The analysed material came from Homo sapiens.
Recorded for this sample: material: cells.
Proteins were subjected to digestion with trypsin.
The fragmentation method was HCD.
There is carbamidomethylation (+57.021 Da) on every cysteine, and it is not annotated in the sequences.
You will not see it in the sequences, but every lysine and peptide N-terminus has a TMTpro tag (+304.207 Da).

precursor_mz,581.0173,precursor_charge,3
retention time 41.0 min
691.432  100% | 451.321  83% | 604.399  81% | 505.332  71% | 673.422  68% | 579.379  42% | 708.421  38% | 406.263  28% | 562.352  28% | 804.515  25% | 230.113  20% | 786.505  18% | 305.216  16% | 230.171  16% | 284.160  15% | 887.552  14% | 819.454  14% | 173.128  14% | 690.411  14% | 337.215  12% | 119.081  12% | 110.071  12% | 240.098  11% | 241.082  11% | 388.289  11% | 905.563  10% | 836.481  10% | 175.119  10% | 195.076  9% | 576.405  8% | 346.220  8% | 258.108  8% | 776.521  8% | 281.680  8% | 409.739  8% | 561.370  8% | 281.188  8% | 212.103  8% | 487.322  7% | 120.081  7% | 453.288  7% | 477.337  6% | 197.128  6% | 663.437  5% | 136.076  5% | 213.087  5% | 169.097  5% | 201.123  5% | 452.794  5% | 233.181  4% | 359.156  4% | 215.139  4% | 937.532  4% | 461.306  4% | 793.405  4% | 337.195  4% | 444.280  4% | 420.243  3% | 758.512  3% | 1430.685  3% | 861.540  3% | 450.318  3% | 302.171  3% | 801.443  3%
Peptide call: TVVSLTQEQK (very strong)
PTMs: only the fixed ones | Molecular formula: C64[13C]14H135N15[15N]4O24 | Matched intensity: 82% | Bonds covered: 9 of 9 | Protein: ATP-dependent translocase ABCB1 (ABCB1, P08183) | Position in protein: 906-915 | Species: Homo sapiens | Observed mass: 1740.030 Da
Peaks accounted for:
y1 451.321
y2 579.379
y3 708.421
y4 836.481
y5 937.532
b1 406.263
b2 505.332
b3 604.399
b4 691.432
b5 804.515
b6 905.563
y2-18 561.370
y2-17 562.352
y2-17(2+) 281.680
y3-18 690.411
y4-17 819.454
y4-18(2+) 409.739
b2-18 487.322
b4-18 673.422
b5-18 786.505
b6-18 887.552
a2 477.337
a3 576.405
a4 663.437
a5 776.521
int. SL-28 173.128
int. LT-18 197.128
int. SL 201.123
int. TQ-18 212.103
int. LT 215.139
int. TQ 230.113
int. QE-18 240.098
int. QE 258.108
int. SLT-18 284.160
int. SLT 302.171
int. TQE 359.156
cleaved tag 305.216